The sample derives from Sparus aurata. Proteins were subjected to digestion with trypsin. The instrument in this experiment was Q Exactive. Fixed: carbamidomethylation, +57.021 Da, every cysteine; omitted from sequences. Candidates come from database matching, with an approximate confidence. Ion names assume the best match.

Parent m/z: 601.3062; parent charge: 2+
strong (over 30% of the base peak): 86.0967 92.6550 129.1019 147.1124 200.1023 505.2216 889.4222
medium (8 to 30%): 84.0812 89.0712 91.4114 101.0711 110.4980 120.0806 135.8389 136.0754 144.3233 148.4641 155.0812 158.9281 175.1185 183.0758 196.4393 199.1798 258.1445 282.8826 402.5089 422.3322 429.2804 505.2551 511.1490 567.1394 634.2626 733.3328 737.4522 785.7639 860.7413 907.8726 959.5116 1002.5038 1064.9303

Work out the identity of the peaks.
y_1 +K 147.1124, y_5 505.2216, y_6 +E 634.2626, y_7 +V 733.3328, y_9 +GV 889.4222, y_10 +I 1002.5038, b_2 +AQ 200.1023, y_1-H2O 129.1019, y_2-H2O 258.1445, b_2-NH3 183.0758, imm(K-NH3) 84.0812, imm(L/I) 86.0967, imm(Q) 101.0711

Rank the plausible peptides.
AQIGVVEGGDEK
Assignment confidence: confident, 99%

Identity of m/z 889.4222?
Ion y_9 is the peak at m/z 889.4222: the last 9 residues (GVVEGGDEK), charge 1+.

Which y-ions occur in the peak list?
y1, y5, y6, y7, y9 and y10.